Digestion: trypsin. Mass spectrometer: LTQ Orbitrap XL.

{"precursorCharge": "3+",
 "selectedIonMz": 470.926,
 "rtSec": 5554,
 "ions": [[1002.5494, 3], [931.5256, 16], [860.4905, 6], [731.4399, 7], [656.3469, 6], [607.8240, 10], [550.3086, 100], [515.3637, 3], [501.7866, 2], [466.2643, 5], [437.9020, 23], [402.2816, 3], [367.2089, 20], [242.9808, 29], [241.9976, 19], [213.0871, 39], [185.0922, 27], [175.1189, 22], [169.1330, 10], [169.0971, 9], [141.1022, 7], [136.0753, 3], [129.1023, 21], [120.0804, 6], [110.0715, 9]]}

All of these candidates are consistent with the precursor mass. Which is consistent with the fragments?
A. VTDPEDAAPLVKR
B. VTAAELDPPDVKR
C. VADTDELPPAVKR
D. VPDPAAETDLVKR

Option: D; peptide: VPDPAAETDLVKR.

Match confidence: 99%
Fragment matches: 141.1022 (internal-PA-CO), 169.0971 (internal-PA), 169.1330 (a(2)), 175.1189 (y(1)), 185.0922 (internal-PD-CO), 213.0871 (internal-PD), 367.2089 (y(10)³⁺), 402.2816 (y(3)), 437.9020 (y(12)³⁺), 466.2643 (y(8)²⁺), 501.7866 (y(9)²⁺), 515.3637 (y(4)), 550.3086 (y(10)²⁺), 607.8240 (y(11)²⁺), 656.3469 (y(12)²⁺), 731.4399 (y(6)), 860.4905 (y(7)), 931.5256 (y(8)), 1002.5494 (y(9))